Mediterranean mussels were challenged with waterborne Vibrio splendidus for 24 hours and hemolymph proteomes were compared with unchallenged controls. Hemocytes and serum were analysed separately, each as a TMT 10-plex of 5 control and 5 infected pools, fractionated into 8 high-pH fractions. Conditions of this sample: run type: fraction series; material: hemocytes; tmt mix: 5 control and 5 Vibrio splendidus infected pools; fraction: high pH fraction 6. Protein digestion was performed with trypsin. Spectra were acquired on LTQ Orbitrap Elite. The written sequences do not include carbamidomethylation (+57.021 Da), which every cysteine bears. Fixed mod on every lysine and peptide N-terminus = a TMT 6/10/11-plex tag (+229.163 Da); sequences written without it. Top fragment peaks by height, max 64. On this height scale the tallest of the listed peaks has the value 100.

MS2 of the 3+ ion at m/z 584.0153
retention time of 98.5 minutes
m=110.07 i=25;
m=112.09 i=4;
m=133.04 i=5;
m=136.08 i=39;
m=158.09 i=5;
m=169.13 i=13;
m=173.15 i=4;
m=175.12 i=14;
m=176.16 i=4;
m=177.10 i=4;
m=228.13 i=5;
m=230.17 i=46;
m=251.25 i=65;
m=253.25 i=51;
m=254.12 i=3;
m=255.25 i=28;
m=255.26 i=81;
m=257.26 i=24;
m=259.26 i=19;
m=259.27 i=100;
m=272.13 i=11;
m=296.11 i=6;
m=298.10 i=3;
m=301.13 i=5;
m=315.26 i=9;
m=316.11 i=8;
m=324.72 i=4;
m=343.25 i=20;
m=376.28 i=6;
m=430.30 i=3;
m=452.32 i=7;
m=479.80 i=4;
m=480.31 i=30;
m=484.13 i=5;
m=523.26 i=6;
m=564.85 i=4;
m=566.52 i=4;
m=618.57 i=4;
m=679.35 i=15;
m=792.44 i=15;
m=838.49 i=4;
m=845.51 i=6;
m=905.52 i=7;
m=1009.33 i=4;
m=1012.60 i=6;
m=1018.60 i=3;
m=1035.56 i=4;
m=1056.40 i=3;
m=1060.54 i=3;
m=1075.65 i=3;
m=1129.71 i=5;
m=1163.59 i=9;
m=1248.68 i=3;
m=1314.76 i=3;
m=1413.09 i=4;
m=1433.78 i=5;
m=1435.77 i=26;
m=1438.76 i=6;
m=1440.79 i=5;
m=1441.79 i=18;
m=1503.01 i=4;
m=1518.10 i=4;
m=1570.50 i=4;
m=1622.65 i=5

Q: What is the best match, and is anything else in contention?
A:
#1 KEEILGVAYNR (0.99)

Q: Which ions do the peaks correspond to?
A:
intact tag: 230.17
imm. Y: 136.08
y(7): 792.44
y(6): 679.35
y(1): 175.12
y(2)-NH3: 272.13
y(10): 1163.59
y(8): 905.52
y(4): 523.26
b(3): 845.51
y(1)-NH3: 158.09
b(6)(2+): 564.85
imm. R-NH3: 112.09
b(4)(2+): 479.80

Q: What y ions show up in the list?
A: y1, y4, y6, y7, y8 and y10.

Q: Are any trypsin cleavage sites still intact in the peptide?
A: 1 altogether: after K1.

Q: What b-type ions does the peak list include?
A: b3, b4 and b6.